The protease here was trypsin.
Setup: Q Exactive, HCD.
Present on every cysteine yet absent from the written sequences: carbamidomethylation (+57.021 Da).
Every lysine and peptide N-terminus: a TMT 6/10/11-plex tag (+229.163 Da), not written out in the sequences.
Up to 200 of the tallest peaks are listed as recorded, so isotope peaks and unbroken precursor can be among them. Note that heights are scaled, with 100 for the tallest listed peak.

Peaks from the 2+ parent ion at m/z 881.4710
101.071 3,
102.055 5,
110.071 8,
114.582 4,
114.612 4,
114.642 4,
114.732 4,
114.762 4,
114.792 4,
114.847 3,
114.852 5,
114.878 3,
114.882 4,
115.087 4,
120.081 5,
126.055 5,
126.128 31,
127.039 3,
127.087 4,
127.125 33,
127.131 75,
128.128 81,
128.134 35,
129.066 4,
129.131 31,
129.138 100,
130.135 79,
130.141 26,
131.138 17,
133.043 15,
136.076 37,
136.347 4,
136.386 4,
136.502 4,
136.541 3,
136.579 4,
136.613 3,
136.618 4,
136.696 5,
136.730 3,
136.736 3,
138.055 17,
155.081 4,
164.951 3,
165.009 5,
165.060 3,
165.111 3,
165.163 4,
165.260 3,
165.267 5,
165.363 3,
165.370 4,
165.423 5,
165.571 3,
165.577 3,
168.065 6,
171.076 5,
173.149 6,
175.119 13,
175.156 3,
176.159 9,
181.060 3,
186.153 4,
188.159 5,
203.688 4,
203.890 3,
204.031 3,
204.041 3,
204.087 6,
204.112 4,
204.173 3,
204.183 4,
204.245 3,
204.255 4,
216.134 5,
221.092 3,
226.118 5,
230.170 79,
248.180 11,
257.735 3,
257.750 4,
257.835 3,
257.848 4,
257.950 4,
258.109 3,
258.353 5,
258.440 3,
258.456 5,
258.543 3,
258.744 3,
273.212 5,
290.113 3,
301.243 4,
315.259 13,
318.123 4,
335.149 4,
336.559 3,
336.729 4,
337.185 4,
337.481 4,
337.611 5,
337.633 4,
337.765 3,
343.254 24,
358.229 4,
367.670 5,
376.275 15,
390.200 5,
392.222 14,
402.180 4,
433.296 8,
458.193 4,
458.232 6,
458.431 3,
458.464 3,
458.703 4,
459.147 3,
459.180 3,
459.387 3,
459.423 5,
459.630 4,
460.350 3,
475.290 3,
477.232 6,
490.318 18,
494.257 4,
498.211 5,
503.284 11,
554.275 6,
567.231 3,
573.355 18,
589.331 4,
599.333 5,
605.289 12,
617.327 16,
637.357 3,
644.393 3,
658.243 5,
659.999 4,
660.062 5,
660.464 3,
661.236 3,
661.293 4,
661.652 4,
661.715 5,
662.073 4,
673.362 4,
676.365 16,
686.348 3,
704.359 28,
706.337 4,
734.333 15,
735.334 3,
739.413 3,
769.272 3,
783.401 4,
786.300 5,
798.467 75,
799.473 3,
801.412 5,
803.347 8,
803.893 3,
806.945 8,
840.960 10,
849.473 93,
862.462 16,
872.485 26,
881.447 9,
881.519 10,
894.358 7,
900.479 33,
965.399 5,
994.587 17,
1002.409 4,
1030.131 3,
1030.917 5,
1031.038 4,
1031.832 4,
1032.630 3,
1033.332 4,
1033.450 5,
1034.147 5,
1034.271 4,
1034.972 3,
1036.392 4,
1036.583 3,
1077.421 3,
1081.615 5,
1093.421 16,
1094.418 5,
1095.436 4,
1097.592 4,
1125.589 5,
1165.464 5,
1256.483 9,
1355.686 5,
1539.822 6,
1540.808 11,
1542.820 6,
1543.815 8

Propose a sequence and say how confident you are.
LCNSPVPQM[+15.9949]GGK
Confidence: 0.99
Next best: none close

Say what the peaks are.
376.28 = y(1) | 433.30 = y(2) | 490.32 = y(3) | 637.36 = y(4) | 862.46 = y(6) | 343.25 = b(1) | 503.28 = b(2) | 617.33 = b(3) | 704.36 = b(4) | 801.41 = b(5) | 900.48 = b(6) | 1125.59 = b(8) | 573.36 = y(4)-CH4SO | 798.47 = y(6)-CH4SO | 994.59 = y(8)-CH4SO | 1081.62 = y(9)-CH4SO | 1355.69 = y(11)-CH4SO | 686.35 = b(4)-H2O | 783.40 = b(5)-H2O | 315.26 = a(1) | 475.29 = a(2) | 589.33 = a(3) | 676.37 = a(4) | 872.49 = a(6) | 1097.59 = a(8) | 849.47 = prec-CH4SO^2 | 101.07 = imm Q | 133.04 = imm C(cam) | 230.17 = cleaved tag | 126.13 = reporter | 127.13 = reporter | 127.13 = reporter | 128.13 = reporter | 128.13 = reporter | 129.13 = reporter | 129.14 = reporter | 130.14 = reporter | 130.14 = reporter | 131.14 = reporter | 799.47 = y(6)-CH4SO 13C

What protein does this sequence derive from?
Thrombospondin-2 (Thbs2, Q03350), residues 463 to 474.

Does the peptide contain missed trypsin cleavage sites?
The peptide contains none.

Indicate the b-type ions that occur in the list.
b1, b2, b3, b4, b5, b6 and b8.